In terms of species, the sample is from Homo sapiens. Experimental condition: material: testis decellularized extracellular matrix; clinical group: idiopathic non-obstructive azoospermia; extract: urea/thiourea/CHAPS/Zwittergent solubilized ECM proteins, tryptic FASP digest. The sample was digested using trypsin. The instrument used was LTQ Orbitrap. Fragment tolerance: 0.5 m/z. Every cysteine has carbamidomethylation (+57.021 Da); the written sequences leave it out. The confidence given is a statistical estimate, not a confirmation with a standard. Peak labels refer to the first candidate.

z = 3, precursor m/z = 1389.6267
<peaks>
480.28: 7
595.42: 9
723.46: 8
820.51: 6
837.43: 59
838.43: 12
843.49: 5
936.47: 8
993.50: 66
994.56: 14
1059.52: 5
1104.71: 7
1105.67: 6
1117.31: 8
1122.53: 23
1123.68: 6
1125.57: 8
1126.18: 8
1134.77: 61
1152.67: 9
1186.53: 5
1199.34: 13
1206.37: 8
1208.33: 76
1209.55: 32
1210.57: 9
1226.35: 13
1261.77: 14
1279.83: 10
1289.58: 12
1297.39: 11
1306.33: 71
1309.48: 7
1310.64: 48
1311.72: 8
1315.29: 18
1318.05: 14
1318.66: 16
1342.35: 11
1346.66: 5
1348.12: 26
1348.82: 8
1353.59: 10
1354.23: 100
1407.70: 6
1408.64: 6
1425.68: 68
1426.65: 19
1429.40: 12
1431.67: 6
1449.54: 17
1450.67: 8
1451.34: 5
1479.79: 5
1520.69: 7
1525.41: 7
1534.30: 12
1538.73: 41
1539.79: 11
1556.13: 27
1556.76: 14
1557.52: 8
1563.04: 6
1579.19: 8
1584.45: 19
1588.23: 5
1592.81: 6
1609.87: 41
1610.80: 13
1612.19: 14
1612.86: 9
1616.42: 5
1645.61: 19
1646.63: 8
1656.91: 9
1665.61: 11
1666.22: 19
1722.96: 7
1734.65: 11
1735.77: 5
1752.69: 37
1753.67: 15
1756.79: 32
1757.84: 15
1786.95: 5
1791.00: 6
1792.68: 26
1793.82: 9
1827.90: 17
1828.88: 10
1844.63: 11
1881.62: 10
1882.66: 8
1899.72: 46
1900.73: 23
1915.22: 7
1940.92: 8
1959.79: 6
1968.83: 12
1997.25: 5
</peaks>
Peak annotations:
- 480.28: y4
- 595.42: y5
- 723.46: y6
- 837.43: y7
- 936.47: y8
- 993.50: y9
- 1122.53: y10
- 1209.55: y11
- 1310.64: y12
- 1425.68: y13
- 1538.73: y14
- 1609.87: y15
- 1756.79: y16
- 1827.90: y17
- 1940.92: y18
- 1134.77: y21++
- 1208.33: y22++
- 1306.33: y24++
- 1556.13: y28++
- 1584.45: y29++
- 1752.69: b14
- 1899.72: b15
- 1279.83: b21++
- 1315.29: b22++
- 1429.40: b24++
- 1479.79: b25++
- 1616.42: b28++
- 1722.96: b30++
- 1786.95: b31++
- 1844.63: b32++
- 1407.70: y13-H2O
- 1408.64: y13-NH3
- 1520.69: y14-H2O
- 1592.81: y15-NH3
- 1125.57: y21-H2O++
- 1297.39: y24-H2O++
- 1734.65: b14-H2O
- 1656.91: b29-H2O++ or y30-H2O++
- 1665.61: b29++ or y30++
- 1968.83: a16 or b34++
- 838.43: y7 13C
- 994.56: y9 13C
- 1123.68: y10 13C
- 1210.57: y11 13C
- 1311.72: y12 13C
- 1426.65: y13 13C
- 1539.79: y14 13C
- 1610.80: y15 13C
- 1753.67: b14 13C
- 1757.84: y16 13C
- 1828.88: y17 13C
- 1900.73: b15 13C
Proposed peptide: DKCP(+15.99)CCYGPLECPVFPTELAFALDTSEGVNQDTFGR [very low, 30%]; or DKCPCCYGP(+15.99)LECPVFPTELAFALDTSEGVNQDTFGR [very low, 30%]; or other [low, 40%]
The peaks do not settle the modification site.
Precursor neutral mass: 4165.858 Da